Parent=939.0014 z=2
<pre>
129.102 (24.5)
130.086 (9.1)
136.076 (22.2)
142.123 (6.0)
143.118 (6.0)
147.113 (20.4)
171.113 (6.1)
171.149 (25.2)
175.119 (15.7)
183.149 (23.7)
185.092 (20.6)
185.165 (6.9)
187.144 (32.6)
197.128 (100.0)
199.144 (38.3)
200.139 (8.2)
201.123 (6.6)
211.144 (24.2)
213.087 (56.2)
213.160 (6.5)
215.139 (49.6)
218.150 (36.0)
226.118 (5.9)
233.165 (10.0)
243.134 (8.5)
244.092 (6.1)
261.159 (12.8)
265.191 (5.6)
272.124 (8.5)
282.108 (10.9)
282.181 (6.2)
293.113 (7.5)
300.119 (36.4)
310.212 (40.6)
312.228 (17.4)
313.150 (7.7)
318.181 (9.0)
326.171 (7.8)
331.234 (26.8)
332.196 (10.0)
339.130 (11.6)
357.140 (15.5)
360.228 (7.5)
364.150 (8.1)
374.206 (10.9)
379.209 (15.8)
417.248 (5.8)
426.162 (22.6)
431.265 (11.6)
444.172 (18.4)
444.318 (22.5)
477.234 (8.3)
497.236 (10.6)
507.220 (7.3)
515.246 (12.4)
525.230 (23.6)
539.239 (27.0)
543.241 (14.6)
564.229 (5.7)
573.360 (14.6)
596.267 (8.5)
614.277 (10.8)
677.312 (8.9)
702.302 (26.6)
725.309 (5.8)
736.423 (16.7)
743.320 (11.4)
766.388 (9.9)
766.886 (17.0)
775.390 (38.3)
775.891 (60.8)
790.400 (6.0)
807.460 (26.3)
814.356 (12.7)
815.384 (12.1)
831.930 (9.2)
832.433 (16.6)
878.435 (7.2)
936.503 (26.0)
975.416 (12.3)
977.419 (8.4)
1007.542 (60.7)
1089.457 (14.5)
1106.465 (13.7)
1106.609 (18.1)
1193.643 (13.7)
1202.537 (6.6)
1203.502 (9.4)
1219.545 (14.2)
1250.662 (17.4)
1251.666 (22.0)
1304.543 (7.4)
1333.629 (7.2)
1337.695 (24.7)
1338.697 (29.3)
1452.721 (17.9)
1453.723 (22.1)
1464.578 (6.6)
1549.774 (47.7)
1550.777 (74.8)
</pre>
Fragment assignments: 129.10: y1-H2O | 130.09: y1-NH3 | 136.08: Imm-Y | 147.11: y1 | 187.14: a2 | 197.13: b2-H2O | 200.14: y2-H2O | 201.12: y2-NH3 | 215.14: b2 | 218.15: y2 | 272.12: AEA internal | 282.11: PDS-H2O internal | 300.12: PDS internal | 310.21: b3-H2O | 326.17: LPD internal | 331.23: y3 | 357.14: PDSG internal | 364.15: EAY internal | 444.17: PDSGS internal | 444.32: y4 | 477.23: AYEL internal | 543.24: PDSGSV internal | 573.36: y5 | 736.42: y6 | 766.39: y15-H2O++ | 766.89: y15-H2O++ 13C | 775.39: y15++ | 775.89: y15++ 13C | 807.46: y7 | 831.93: y16++ | 832.43: y16++ 13C | 936.50: y8 | 1007.54: y9 | 1106.61: y10 | 1193.64: y11 | 1250.66: y12 | 1251.67: y12 13C | 1337.70: y13 | 1338.70: y13 13C | 1452.72: y14 | 1453.72: y14 13C | 1549.77: y15 | 1550.78: y15 13C
Peptide call: ITLPDSGSVAEAYELLAK [confident]
PTMs: none
Calculated monoisotopic mass: 1875.9830 Da
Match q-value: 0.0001
From protein: Prephenate dehydrogenase (Cthe_1796, A3DGD8)
Residues: 340-357
Taxon: Acetivibrio thermocellus
Measured neutral mass: 1875.988 Da

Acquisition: Sample conditions: organism: SEM1b microbial consortium (Ruminiclostridium thermocellum, Coprothermobacter proteolyticus, Methanothermobacter thermautotrophicus and others); material: cells from culture; medium: spruce cellulose medium; time: 13 h. Cleaved with trypsin. Instrument used: Q Exactive. Fragmentation used: HCD.